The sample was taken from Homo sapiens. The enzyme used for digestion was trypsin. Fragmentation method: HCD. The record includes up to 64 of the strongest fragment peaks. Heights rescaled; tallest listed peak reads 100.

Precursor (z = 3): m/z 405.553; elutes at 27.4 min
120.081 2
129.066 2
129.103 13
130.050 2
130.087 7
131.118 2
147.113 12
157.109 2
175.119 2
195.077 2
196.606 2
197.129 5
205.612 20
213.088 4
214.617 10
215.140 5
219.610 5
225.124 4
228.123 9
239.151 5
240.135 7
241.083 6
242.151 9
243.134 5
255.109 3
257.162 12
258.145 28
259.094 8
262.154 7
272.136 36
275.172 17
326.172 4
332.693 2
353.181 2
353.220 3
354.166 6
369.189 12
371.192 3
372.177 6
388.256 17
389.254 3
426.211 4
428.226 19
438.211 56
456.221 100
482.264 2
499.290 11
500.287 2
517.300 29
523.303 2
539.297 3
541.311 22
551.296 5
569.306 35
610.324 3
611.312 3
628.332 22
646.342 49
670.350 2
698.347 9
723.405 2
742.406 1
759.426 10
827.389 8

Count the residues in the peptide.
It contains 10 residues.

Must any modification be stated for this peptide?
No reportable modification.

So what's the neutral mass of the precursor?
The m/z less the proton mass (1.00728), all multiplied by 3, is 1213.637 Da.

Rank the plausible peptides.
RDPSLEEIQK - 0.99

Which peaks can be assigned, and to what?
mz,ion
129.103,y1-H2O
130.087,y1-NH3
147.113,y1
213.088,internal DP
215.140,internal LE-CO
219.610,b4-H2O(2+)
225.124,internal LE-H2O
241.083,internal EE-H2O
242.151,internal IQ
243.134,internal LE
255.109,b2-NH3
257.162,y2-H2O
258.145,y2-NH3
259.094,internal EE
272.136,b2
275.172,y2
353.181,internal EIQ-H2O
354.166,internal LEE-H2O
369.189,b3
371.192,internal EIQ
372.177,internal LEE
388.256,y3
428.226,a4
438.211,b4-H2O
456.221,b4
499.290,y4-H2O
517.300,y4
541.311,a5
551.296,b5-H2O
569.306,b5
628.332,y5-H2O
646.342,y5
670.350,a6
698.347,b6
742.406,y6-NH3
759.426,y6
827.389,b7

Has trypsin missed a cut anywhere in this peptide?
1 left uncut: after R1.

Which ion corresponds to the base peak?
m/z 456.221 is assigned as b4, that is, the first 4 residues (RDPS), charge 1+.